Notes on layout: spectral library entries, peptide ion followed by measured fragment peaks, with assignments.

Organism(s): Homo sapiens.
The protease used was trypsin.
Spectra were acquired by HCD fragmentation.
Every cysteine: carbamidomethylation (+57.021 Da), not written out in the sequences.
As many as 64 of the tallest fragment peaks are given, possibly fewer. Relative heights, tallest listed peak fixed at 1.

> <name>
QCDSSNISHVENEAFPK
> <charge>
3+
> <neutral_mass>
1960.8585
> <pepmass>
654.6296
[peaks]
  (101.072, 0.27) = a1
  (110.072, 0.34) = immonium H
  (113.071, 0.10)
  (120.081, 1.00) = immonium F
  (129.066, 0.43)
  (129.103, 0.34) = y1-H2O
  (133.043, 0.11) = immonium C(cam)
  (133.128, 0.20)
  (136.076, 0.17)
  (137.117, 0.11)
  (147.113, 0.17) = y1
  (181.061, 0.12)
  (181.139, 0.25)
  (226.155, 0.14) = y2-H2O
  (233.165, 0.58)
  (244.074, 0.23)
  (244.166, 0.75) = y2
  (248.191, 0.21)
  (261.161, 0.15)
  (272.069, 0.25) = b2-NH3
  (296.089, 0.10)
  (387.097, 0.16) = b3-NH3
  (474.128, 0.09) = b4-NH3
  (535.765, 0.12) = y9++
  (556.236, 0.09) = b10-NH3++
  (558.796, 0.11)
  (579.283, 0.13) = y10++
  (581.298, 0.12)
  (605.680, 0.11)
  (637.345, 0.11)
  (639.387, 0.16)
  (648.626, 0.30) = p-H2O+++
  (648.958, 0.46) = p-NH3+++
  (652.862, 0.13)
  (664.695, 0.09)
  (674.219, 0.11) = b6-H2O
  (691.353, 0.13)
  (693.337, 0.12)
  (736.365, 0.13) = y13++
  (738.376, 0.11)
  (741.799, 0.10) = b13-H2O++
  (742.290, 0.14) = b13-NH3++
  (744.398, 0.13)
  (744.725, 0.35)
  (745.403, 0.18)
  (750.398, 0.16)
  (751.072, 0.17)
  (752.455, 0.11)
  (764.962, 0.17)
  (777.317, 0.27) = b14-H2O++
  (777.828, 0.13)
  (780.389, 0.27)
  (790.412, 0.11)
  (799.414, 0.12)
  (834.395, 0.17) = y7
  (837.391, 0.24) = y15++
  (838.405, 0.16)
  (874.333, 0.10) = b8-H2O
  (882.018, 0.22)
  (883.008, 0.13)
  (916.537, 0.24)
  (919.457, 0.13)
  (933.469, 0.16) = y8
  (1157.547, 0.10) = y10
Posterior probability: 0.99

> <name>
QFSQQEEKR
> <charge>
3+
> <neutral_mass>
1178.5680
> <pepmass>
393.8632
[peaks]
  (110.071, 0.13)
  (120.081, 0.87) = immonium F
  (127.087, 0.16)
  (129.066, 0.11)
  (129.102, 0.37)
  (130.086, 0.11)
  (136.076, 0.10)
  (143.118, 0.06)
  (147.113, 0.11)
  (155.081, 0.08)
  (171.076, 0.05)
  (175.119, 0.56) = y1
  (181.061, 0.11)
  (186.091, 0.13)
  (195.077, 0.06)
  (207.113, 0.06)
  (207.627, 0.11) = y3-H2O++
  (216.098, 0.28) = int. SQ
  (226.119, 0.07)
  (230.129, 0.24)
  (231.113, 1.00)
  (240.098, 0.12)
  (240.135, 0.10)
  (240.632, 0.09)
  (248.140, 0.11) = a2
  (258.124, 0.20) = b2-H2O
  (259.108, 0.10) = b2-NH3
  (272.149, 0.10) = y4-H2O++
  (286.188, 0.07) = y2-NH3
  (303.214, 0.54) = y2
  (327.664, 0.06)
  (336.177, 0.13) = y5-H2O++
  (336.669, 0.34) = y5-NH3++
  (345.156, 0.21) = b3-H2O
  (346.140, 0.07) = b3-NH3
  (362.183, 0.15)
  (376.508, 0.09)
  (382.185, 0.11)
  (383.180, 0.07)
  (387.860, 0.15) = p-H2O+++
  (391.692, 0.12)
  (392.185, 0.08)
  (400.206, 0.22) = y6-H2O++
  (400.698, 0.49) = y6-NH3++
  (414.245, 0.09) = y3-H2O
  (417.690, 0.18)
  (426.203, 0.42)
  (432.256, 0.43) = y3
  (444.216, 0.07) = y7-NH3++
  (452.727, 0.42) = y7++
  (473.215, 0.21) = b4-H2O
  (490.240, 0.10)
  (526.264, 0.06) = y8++
  (543.288, 0.14) = y4-H2O
  (560.270, 0.07)
  (561.299, 0.53) = y4
  (601.276, 0.07) = b5-H2O
  (654.321, 0.06)
  (671.348, 0.12) = y5-H2O
  (672.330, 0.24) = y5-NH3
  (689.358, 0.70) = y5
  (783.368, 0.05)
  (800.389, 0.15) = y6-NH3
  (904.450, 0.06) = y7
Posterior probability: 0.99

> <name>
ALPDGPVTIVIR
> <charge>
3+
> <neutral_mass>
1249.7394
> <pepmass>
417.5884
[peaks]
  (120.081, 0.16)
  (130.066, 0.12)
  (132.081, 0.06)
  (143.046, 0.10)
  (155.082, 0.07) = int. GP
  (157.134, 0.90) = a2
  (169.135, 0.07)
  (170.061, 0.08)
  (175.120, 0.27) = y1
  (181.140, 0.04)
  (185.093, 0.15) = int. PD-CO
  (185.129, 0.34) = b2
  (185.165, 0.11) = int. IV-CO
  (187.087, 0.06)
  (187.145, 0.20) = int. TI-CO
  (201.124, 0.20) = int. VT
  (213.088, 0.23) = int. PD
  (213.161, 0.05) = int. IV
  (215.140, 0.08) = int. TI
  (226.156, 0.04)
  (233.166, 0.05)
  (250.683, 0.04) = y4++
  (254.151, 0.05) = int. GPV
  (270.109, 0.26) = int. PDG
  (271.177, 0.11) = y2-NH3
  (274.120, 0.21)
  (288.204, 0.32) = y2
  (317.682, 0.06)
  (321.157, 0.07)
  (337.188, 0.04)
  (341.147, 0.04)
  (350.211, 0.05)
  (360.160, 0.07)
  (367.163, 0.10) = int. PDGP
  (381.257, 0.06)
  (385.243, 0.06)
  (387.272, 1.00) = y3
  (413.099, 0.06)
  (420.225, 0.07)
  (426.237, 0.06) = a5
  (438.237, 0.13)
  (445.279, 0.08)
  (454.233, 0.14) = b5
  (466.231, 0.23) = int. PDGPV
  (494.341, 0.12)
  (498.329, 0.13)
  (500.357, 0.51) = y4
  (523.285, 0.04) = a6
  (532.314, 0.46)
  (533.819, 0.11) = y10++
  (539.285, 0.04)
  (549.269, 0.20)
  (551.279, 0.07) = b6
  (567.281, 0.14) = int. PDGPVT
  (601.405, 0.66) = y5
  (638.348, 0.05)
  (662.354, 0.05)
  (700.474, 0.08) = y6
  (797.527, 0.13) = y7
  (800.400, 0.06)
  (806.403, 0.04)
  (854.548, 0.37) = y8
  (951.560, 0.04) = y9-H2O
  (969.577, 0.28) = y9
Posterior probability: 0.99